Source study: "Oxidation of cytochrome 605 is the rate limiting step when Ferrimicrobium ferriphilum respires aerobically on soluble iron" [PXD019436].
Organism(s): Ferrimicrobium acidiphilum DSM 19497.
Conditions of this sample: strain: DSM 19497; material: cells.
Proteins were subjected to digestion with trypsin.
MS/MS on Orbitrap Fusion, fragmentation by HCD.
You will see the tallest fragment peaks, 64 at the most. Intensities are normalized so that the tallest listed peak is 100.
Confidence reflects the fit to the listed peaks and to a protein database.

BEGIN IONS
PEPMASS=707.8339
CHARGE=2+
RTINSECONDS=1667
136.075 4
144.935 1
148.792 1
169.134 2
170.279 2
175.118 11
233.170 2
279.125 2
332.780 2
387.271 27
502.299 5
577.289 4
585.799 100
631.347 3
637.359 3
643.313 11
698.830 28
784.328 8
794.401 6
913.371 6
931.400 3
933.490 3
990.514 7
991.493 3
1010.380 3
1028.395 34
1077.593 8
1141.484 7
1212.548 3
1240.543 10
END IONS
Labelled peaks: 175.12 [y1], 387.27 [y3], 502.30 [y4], 631.35 [y5], 794.40 [y6], 585.80 [y9++], 643.31 [y10++], 784.33 [b6], 913.37 [b7], 1028.40 [b8], 1141.48 [b9], 1240.54 [b10], 933.49 [y7-NH3], 577.29 [y9-NH3++], 1010.38 [b8-H2O], 1212.55 [a10], 698.83 [p-H2O++], 136.08 [imm Y]
Ranked matches:
- EDYGRYEDIVR: 99%
Modified residues: none
Calculated monoisotopic mass: 1413.6525 Da
Precursor mass error: +0.6 ppm
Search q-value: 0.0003
Protein's organism: Ferrimicrobium acidiphilum
Precursor neutral mass: 1413.653 Da
Residues the ladder does not order: Y3-R5